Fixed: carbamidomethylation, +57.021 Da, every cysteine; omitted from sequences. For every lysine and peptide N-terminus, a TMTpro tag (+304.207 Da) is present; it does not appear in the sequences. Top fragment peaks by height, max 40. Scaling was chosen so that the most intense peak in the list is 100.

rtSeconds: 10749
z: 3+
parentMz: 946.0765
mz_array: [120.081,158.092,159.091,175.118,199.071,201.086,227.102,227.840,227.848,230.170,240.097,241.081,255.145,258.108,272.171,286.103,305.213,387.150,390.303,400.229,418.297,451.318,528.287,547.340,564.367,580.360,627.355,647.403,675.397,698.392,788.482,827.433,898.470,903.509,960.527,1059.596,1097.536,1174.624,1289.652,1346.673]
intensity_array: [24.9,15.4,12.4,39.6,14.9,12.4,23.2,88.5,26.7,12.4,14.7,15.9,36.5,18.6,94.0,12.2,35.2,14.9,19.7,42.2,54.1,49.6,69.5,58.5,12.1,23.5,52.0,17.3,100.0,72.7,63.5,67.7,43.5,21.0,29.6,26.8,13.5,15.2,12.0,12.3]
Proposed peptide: IEQLDGVDDGT(ph)DS(ph)EAEAVQQPR
Probability: 99%
PTMs: phosphorylation on T11 and phosphorylation on S13 | Formula: C104[13C]7H181N29[15N]2O51P2 | Calculated mass: 2835.2173 Da | Share of listed intensity explained: 76% | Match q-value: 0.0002 | Protein's organism: Homo sapiens | Precursor neutral mass: 2835.208 Da
Fragment ions:
158.092: y1-NH3
175.118: y1
201.086: EA internal
240.097: EQ-H2O internal
255.145: y2-NH3
258.108: EQ internal
272.171: y2
305.213: cleaved tag
387.150: DGVD internal
390.303: a1
400.229: y3
418.297: b1
528.287: y4
547.340: b2
627.355: y5
647.403: a3
675.397: b3
698.392: y6
788.482: b4
827.433: y7
898.470: y8
903.509: b5
960.527: b6
1059.596: b7
1174.624: b8
1289.652: b9
1346.673: b10

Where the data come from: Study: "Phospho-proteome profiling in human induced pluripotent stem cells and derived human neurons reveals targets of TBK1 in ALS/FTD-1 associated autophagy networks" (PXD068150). Sample origin: Homo sapiens. The sample: method: TMTpro 18-plex, Orbitrap HCD MS2. Enzymatic digestion was performed using trypsin. Fragmentation type: HCD.